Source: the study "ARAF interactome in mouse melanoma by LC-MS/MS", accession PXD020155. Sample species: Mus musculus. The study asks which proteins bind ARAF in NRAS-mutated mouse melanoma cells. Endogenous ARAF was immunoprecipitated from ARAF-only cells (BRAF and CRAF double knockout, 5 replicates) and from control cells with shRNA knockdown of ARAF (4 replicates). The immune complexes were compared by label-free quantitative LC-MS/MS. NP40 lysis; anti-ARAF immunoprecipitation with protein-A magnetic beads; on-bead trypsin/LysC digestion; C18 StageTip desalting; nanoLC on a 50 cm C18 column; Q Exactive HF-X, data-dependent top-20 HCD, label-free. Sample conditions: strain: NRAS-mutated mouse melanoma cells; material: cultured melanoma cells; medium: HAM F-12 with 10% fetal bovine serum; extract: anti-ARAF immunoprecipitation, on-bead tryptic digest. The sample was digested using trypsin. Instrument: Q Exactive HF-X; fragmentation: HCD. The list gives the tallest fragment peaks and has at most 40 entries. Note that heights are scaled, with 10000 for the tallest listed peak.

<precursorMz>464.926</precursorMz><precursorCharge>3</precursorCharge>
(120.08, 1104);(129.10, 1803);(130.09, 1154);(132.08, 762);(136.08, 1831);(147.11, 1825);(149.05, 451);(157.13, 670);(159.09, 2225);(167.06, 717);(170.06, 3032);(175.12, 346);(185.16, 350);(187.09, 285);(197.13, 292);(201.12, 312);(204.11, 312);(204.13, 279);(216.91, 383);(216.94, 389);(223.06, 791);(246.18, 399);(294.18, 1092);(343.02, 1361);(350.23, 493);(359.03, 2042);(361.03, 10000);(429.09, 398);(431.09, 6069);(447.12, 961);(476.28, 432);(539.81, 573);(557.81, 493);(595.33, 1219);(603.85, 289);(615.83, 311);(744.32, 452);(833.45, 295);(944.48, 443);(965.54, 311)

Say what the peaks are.
y1 (147.11), y2 (246.18), y8 (965.54), y9²⁺ (539.81), y10²⁺ (603.85), y1-H2O (129.10), y1-NH3 (130.09), y10-NH3²⁺ (595.33), immonium Y (136.08), immonium W (159.09)

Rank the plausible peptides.
WQLAYRTEVVK
ID confidence: 99%
Could also be: -